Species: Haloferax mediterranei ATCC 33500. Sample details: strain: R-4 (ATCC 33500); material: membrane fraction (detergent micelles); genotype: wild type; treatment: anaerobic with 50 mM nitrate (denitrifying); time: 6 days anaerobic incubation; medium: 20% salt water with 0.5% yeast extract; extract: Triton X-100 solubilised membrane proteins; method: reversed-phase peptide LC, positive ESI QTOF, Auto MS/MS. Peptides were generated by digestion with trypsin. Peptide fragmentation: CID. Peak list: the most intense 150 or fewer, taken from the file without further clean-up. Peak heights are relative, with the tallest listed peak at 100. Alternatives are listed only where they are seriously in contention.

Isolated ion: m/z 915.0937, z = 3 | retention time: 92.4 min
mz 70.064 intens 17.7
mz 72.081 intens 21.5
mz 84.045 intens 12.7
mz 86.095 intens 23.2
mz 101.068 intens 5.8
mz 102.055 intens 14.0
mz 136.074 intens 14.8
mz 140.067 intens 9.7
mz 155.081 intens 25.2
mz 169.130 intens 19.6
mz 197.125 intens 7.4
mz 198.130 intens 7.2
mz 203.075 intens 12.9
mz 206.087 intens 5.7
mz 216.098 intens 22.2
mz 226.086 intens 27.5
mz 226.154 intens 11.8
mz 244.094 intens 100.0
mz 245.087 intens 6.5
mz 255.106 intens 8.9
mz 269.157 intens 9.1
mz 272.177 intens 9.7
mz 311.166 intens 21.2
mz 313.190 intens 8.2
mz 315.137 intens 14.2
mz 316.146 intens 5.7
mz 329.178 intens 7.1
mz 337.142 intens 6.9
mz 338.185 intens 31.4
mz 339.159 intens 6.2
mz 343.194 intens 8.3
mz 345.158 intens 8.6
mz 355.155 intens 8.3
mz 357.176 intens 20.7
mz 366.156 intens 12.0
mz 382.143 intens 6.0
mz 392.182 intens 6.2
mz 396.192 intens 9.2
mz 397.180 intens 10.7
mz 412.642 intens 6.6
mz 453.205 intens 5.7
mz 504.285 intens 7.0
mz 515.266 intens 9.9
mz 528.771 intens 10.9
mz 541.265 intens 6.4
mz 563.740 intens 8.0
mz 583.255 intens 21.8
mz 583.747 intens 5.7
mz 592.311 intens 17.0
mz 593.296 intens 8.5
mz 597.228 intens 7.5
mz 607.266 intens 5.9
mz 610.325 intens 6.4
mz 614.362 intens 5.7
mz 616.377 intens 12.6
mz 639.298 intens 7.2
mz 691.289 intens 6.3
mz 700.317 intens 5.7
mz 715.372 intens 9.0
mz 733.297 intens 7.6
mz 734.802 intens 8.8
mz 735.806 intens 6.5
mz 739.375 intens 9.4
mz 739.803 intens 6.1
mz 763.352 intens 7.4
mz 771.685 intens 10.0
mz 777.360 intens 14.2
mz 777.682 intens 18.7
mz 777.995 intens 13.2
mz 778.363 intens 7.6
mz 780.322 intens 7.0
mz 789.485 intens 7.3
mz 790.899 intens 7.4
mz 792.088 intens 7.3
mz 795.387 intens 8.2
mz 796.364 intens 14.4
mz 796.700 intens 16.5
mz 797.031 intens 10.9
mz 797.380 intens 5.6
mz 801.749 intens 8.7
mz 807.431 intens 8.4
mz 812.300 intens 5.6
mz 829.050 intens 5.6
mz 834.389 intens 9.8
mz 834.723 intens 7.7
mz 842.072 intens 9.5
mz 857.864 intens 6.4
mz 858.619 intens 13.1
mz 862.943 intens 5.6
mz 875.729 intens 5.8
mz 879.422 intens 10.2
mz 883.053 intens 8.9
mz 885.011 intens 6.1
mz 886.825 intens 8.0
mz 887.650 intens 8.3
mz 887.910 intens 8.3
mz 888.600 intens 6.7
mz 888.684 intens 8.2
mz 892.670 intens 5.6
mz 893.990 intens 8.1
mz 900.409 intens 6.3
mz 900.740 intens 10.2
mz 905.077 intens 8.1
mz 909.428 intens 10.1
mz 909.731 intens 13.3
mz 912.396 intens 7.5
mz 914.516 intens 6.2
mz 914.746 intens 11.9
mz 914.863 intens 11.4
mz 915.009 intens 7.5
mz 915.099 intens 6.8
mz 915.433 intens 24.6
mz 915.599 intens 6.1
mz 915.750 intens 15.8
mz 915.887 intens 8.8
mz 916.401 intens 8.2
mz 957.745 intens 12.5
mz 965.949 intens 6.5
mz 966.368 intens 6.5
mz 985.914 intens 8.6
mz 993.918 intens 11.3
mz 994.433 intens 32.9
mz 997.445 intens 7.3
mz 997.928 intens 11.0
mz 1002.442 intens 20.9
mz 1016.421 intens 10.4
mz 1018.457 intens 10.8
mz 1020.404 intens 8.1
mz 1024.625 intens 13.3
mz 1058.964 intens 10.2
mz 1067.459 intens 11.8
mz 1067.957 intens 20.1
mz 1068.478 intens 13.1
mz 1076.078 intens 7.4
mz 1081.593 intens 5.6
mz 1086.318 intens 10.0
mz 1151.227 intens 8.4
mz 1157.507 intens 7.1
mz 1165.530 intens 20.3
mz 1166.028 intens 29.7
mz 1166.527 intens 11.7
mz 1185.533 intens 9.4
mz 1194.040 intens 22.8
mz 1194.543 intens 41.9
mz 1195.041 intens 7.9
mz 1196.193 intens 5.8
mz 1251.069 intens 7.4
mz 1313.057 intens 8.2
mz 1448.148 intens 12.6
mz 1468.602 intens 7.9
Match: ENIGPVFGNTVFSTDYPWHEDYR (probable, 90%)
Modifications: none
Formula: C126H171N31O39
Theoretical neutral mass: 2742.2350 Da
Mass error: +8.8 ppm
Intensity explained: 42%
Order taken from the database: E1-N2, P5-V6, G8-T10, V11-F12, T14-D15, P17-E20, Y22-R23
Labelled peaks:
mz,ion
70.064,imm(P)
72.081,imm(V)
84.045,imm(E-H2O)
86.095,imm(L/I)
102.055,a1
136.074,imm(Y)
155.081,internal GP
216.098,a2
226.086,b2-H2O
244.094,b2
329.178,a3
338.185,y2
339.159,b3-H2O
357.176,b3
396.192,b4-H2O
453.205,y3
583.255,y8^2
592.311,b6-H2O
593.296,b6-NH3
610.325,b6
691.289,y10^2
734.802,y11^2
739.375,b7-H2O
796.364,y20^3
796.700,y20^3 iso1
797.031,y20^3 iso2
797.380,b8-NH3
857.864,y13^2
909.428,parent-NH3^3
993.918,y16^2
1002.442,y7
1058.964,y17-NH3^2
1067.459,y17^2
1067.957,y17^2 iso1
1165.530,y19^2
1166.028,y19^2 iso1
1166.527,y19^2 iso2
1185.533,y20-NH3^2
1194.040,y20^2
1194.543,b21-H2O^2
1195.041,b21-H2O^2 iso1
1468.602,y11